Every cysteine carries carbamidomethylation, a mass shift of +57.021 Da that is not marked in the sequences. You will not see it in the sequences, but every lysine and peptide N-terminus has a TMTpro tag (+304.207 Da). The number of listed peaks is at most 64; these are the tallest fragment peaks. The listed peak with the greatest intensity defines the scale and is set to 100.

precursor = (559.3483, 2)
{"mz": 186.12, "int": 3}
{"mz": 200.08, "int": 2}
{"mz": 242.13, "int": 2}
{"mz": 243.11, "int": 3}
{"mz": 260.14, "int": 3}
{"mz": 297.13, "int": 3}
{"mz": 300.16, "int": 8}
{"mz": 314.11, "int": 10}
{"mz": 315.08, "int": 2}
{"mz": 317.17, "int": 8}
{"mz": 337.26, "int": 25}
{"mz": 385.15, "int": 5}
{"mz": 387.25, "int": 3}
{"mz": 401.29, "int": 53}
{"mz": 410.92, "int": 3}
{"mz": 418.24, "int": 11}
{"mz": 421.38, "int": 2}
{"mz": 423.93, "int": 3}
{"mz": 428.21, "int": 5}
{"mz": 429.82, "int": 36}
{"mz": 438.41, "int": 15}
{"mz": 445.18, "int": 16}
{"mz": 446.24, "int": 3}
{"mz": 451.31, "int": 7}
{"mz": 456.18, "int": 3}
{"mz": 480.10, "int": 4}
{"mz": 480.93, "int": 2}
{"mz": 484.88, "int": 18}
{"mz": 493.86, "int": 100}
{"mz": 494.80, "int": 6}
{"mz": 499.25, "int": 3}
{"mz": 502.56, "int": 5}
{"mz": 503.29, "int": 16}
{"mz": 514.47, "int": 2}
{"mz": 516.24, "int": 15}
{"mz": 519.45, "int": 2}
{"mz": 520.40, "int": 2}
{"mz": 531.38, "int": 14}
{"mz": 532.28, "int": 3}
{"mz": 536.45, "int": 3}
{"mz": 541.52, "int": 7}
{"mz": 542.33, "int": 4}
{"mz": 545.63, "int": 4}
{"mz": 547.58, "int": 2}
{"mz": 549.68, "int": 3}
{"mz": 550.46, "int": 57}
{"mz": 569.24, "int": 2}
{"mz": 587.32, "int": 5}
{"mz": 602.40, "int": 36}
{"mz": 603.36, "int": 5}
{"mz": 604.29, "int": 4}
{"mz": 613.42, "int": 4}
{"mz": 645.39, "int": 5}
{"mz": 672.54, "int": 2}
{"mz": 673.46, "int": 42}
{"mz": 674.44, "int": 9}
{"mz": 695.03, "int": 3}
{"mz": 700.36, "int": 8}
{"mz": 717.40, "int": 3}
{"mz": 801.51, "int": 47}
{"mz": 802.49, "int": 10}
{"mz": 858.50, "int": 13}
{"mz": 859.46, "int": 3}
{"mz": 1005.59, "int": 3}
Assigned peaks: 242.13: y2-H2O | 243.11: y2-NH3 | 260.14: y2 | 300.16: y3-NH3 | 317.17: y3 | 418.24: b1 | 428.21: y4-NH3 | 445.18: y4 | 446.24: y4 iso1 | 499.25: y5-NH3 | 503.29: a2 | 516.24: y5 | 531.38: b2 | 532.28: b2 iso1 | 550.46: precursor-H2O 2+ | 569.24: y6-H2O | 587.32: y6 | 602.40: b3 | 603.36: b3 iso1 | 645.39: a4 | 673.46: b4 | 674.44: b4 iso1 | 700.36: y7 | 801.51: b5 | 802.49: b5 iso1 | 858.50: b6 | 859.46: b6 iso1
Peptide: ILAAQGQL (99%)
Modifications: only the fixed ones | Chemical formula: C44[13C]7H89N11[15N]2O14 | Mass error: -0.6 ppm | Bonds covered: 6 of 7 | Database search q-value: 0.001 | From protein: Mitochondrial glutamate carrier 1 (SLC25A22, Q9H936) | Species: Homo sapiens | Order taken from the database: Q7-L8

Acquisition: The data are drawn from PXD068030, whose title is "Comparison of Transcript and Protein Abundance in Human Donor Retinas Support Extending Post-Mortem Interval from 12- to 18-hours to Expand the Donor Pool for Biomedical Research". Sample from Homo sapiens. Sample conditions: material: retina (macular punch inferior to fovea); mixed in multiplex: post-mortem interval 12 h and 18 h, 7 donors; fraction: high pH fraction 26% acetonitrile. The peptides result from digestion with trypsin. The measurements used Orbitrap Eclipse as the mass spectrometer and CID for fragmentation. Fragments were measured at unit resolution, so match them within 0.5 m/z.